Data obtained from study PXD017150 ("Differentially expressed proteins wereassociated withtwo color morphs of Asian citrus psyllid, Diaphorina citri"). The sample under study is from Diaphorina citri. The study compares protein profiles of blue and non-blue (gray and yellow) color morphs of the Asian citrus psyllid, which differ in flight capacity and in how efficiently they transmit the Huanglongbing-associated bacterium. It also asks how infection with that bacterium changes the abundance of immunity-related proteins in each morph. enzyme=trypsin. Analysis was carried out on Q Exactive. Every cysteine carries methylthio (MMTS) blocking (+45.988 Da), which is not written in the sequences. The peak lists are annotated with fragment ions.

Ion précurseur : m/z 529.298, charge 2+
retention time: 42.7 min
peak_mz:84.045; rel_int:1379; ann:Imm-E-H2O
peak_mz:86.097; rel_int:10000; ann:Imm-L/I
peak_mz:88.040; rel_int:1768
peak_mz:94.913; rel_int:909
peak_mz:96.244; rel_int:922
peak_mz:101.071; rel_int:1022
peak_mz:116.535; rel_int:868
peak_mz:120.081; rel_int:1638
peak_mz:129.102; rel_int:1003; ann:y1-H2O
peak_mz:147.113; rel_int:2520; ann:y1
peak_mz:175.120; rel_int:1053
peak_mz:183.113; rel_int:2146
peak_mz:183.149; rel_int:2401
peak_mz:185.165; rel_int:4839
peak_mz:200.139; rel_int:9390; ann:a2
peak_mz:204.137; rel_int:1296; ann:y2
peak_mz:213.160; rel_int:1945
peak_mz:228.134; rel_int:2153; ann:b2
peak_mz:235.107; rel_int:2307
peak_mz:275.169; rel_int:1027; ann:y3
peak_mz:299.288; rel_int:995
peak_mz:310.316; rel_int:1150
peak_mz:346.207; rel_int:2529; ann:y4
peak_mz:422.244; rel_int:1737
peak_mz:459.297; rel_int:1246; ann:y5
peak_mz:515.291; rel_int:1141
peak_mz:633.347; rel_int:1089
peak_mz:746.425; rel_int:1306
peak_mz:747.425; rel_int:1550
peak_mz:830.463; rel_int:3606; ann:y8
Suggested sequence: NLEEIIAAGK (0.99)
Modifications: none
Calculated monoisotopic mass: 1056.5815 Da
Intensity explained: 54%
Bonds covered: 6 of 9
Measured neutral mass: 1056.581 Da